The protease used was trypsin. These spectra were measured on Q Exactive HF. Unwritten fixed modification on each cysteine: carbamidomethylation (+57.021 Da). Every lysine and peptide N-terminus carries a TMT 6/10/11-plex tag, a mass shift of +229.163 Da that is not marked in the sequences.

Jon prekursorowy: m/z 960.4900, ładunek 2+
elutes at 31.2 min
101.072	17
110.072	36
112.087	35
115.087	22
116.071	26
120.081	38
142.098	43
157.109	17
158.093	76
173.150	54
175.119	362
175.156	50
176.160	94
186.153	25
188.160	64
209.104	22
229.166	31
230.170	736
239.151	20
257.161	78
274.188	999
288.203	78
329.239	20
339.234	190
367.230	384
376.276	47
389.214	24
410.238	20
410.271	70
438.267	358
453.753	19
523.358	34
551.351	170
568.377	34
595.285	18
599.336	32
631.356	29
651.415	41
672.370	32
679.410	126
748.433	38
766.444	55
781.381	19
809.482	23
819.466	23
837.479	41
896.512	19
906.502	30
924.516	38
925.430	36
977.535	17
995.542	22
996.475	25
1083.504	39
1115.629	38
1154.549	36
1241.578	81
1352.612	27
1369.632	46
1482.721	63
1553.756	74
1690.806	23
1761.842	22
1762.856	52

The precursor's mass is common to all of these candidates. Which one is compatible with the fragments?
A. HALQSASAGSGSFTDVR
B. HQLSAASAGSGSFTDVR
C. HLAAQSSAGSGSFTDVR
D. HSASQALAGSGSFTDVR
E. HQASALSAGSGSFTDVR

A, peptide HALQSASAGSGSFTDVR. Tally of matched b and y ions: 20 for A, 14 for B, 14 for C, 10 for D and 12 for E.

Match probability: 90%
Interpreted peaks: Imm-Q = 101.07 | Imm-H = 110.07 | Imm-R-NH3 = 112.09 | Imm-F = 120.08 | y1-H2O = 157.11 | y1-NH3 = 158.09 | y1 = 175.12 | whole tag = 230.17 | y2-NH3 = 257.16 | y2 = 274.19 | a1 = 339.23 | b1 = 367.23 | y3 = 389.21 | a2 = 410.27 | b2 = 438.27 | a3 = 523.36 | b3 = 551.35 | a4 = 651.42 | b4 = 679.41 | b5-H2O = 748.43 | b5 = 766.44 | y7 = 781.38 | a6 = 809.48 | b6-H2O = 819.47 | b6 = 837.48 | a7 = 896.51 | b7-H2O = 906.50 | b7 = 924.52 | y9 = 925.43 | b8-H2O = 977.54 | b8 = 995.54 | y10 = 996.48 | y11 = 1083.50 | y12 = 1154.55 | y13 = 1241.58 | y14-NH3 = 1352.61 | y14 = 1369.63 | y15 = 1482.72 | y16 = 1553.76